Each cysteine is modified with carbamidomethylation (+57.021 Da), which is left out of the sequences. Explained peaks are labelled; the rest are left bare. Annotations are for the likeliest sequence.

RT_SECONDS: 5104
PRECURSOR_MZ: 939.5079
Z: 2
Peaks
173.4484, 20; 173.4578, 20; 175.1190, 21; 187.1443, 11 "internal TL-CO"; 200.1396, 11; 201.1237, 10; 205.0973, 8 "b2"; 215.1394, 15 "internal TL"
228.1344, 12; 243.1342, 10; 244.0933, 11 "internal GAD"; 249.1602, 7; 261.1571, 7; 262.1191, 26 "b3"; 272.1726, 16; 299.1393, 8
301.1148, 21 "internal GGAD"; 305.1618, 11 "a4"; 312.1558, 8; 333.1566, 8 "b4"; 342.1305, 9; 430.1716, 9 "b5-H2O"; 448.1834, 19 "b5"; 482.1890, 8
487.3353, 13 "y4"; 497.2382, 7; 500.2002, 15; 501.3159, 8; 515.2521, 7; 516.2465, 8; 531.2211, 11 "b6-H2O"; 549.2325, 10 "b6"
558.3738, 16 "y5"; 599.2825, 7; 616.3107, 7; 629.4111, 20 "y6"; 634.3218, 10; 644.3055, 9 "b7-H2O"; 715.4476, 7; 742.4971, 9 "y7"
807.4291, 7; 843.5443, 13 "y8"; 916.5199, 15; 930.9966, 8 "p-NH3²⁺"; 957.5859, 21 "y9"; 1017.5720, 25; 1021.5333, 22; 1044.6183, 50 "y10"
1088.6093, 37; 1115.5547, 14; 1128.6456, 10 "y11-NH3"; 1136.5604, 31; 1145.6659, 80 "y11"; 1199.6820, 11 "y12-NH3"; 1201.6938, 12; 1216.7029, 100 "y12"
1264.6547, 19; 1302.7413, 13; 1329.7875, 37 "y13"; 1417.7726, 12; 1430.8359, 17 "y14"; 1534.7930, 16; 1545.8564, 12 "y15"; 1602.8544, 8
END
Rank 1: FGGADTLATSNTIAAAIRK
How sure: 99%
Alternatives: none close
Theoretical neutral mass: 1877.0007 Da | Mass error: +0.3 ppm | Share of listed intensity explained: 55% | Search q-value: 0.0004 | Protein: Electron transfer flavoprotein domain protein (etfB, D5RDU8) | Residues: 89-107 | Taxon: Fusobacterium nucleatum | Precursor neutral mass: 1877.001 Da

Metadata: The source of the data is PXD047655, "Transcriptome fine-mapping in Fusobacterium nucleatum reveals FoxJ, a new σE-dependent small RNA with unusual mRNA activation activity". Source organism: Fusobacterium nucleatum subsp. nucleatum ATCC 23726. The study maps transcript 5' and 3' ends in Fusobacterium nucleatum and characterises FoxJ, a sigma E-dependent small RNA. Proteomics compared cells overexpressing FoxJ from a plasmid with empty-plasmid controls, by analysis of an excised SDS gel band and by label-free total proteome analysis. Conditions of this sample: strain: ATCC 23726; material: cells; genome: NZ_CP028109.1. The proteins had been digested by trypsin. Data were collected with HCD fragmentation on Orbitrap Fusion.